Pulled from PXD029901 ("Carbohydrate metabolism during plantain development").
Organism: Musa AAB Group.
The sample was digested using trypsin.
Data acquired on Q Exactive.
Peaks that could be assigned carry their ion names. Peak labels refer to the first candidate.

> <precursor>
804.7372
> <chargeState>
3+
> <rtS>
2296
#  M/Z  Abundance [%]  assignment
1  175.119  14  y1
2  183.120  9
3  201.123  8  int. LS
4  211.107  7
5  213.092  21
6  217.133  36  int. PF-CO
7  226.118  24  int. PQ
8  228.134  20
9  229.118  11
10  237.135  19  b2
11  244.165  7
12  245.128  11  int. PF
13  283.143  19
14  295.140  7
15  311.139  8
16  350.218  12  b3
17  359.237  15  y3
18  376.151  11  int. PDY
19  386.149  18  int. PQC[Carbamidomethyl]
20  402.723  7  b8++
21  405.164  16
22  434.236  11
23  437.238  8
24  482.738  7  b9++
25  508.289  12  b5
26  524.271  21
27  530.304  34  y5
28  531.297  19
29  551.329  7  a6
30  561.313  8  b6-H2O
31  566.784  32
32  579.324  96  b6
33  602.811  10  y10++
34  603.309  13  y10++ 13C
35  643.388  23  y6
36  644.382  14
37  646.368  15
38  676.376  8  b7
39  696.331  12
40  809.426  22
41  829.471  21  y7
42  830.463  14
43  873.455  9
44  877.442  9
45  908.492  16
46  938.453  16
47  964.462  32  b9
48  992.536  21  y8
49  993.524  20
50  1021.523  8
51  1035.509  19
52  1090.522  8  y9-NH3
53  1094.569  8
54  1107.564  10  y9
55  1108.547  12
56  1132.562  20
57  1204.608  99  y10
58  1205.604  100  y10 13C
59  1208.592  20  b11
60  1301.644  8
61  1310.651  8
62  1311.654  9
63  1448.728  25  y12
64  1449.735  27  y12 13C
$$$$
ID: VHLSAAPQC[Carbamidomethyl]PFPDYWLGNALR
P(correct): 0.99
Modifications: carbamidomethylation on C9
Monoisotopic mass: 2411.1845 Da
Mass error: +2.2 ppm
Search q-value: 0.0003
Residues the ladder does not order: V1-H2, S4-A5, P10-F11, G17-N18, A19-L20